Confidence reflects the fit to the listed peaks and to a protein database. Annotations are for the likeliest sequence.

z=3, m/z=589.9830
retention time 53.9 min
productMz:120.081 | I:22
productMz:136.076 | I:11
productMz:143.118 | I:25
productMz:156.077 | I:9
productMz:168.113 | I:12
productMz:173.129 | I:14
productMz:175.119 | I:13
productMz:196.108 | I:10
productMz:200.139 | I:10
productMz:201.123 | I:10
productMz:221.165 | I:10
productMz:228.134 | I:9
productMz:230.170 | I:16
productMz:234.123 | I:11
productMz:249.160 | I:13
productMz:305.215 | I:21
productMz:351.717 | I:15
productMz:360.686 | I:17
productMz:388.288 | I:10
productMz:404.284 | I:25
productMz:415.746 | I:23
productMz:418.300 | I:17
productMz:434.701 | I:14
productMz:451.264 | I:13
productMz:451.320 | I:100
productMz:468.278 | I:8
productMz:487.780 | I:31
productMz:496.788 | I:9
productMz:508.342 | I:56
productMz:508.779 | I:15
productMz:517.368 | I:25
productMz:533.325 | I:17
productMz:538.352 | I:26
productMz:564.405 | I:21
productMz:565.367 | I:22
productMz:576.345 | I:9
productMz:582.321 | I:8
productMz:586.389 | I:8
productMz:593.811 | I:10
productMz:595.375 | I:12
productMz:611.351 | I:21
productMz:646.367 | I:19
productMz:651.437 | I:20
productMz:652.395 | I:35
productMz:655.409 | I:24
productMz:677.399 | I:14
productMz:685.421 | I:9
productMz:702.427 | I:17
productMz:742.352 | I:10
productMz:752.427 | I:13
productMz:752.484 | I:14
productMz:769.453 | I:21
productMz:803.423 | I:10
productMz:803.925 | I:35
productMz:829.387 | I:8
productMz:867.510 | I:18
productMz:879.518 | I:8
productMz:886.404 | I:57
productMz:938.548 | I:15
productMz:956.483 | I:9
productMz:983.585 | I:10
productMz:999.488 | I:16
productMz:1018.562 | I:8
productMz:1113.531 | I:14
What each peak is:
- 451.32: y_1+ +K(tmtpro)
- 508.34: y_2+ +G
- 655.41: y_3+ +F
- 769.45: y_4+ +N
- 593.81: y_8++
- 468.28: b_1+ +(tmtpro)-Y
- 582.32: b_2+ +N
- 742.35: b_3+ +C(cam)
- 829.39: b_4+ +S
- 886.40: b_5+ +G
- 999.49: b_6+ +L
- 1113.53: b_7+ +N
- 752.43: y_4-NH3+
- 120.08: imm F
- 136.08: imm Y
- 305.22: intact tag
Peptide: (tmtpro)-YNC(cam)SGLNFGK(tmtpro)
Estimated confidence: very strong, 99%
PTMs: a TMTpro tag on the N-terminus, carbamidomethylation on C3 and a TMTpro tag on K10
Calculated mass: 1766.9271 Da
Mass error: +0.0 ppm
Intensity explained: 35%
Bond coverage: 9 of 9
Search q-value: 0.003
Protein match: Thioredoxin-related transmembrane protein 2 (Tmx2, Q9D710)
Position in protein: 184-193
Residues the ladder does not order: none
Apparently also in the isolation window: (tmtpro)-IFHQADTSLK(tmtpro)/3 at m/z 590.01, with y_2+ 564.41, b_2+ 565.37, y_3+ 651.44, b_3+ 702.43, y_4+ 752.48, y_5+ 867.51, y_6+ 938.55

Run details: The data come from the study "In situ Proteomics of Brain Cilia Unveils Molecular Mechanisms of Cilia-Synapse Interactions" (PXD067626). The origin of the sample is Mus musculus. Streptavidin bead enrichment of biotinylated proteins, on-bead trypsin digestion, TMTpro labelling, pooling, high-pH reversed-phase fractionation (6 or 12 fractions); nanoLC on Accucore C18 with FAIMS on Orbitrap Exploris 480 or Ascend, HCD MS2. Conditions of this sample: extract: streptavidin-enriched biotinylated proteins; fraction: fraction 9. The proteins had been digested by trypsin. The spectra were recorded with HCD fragmentation.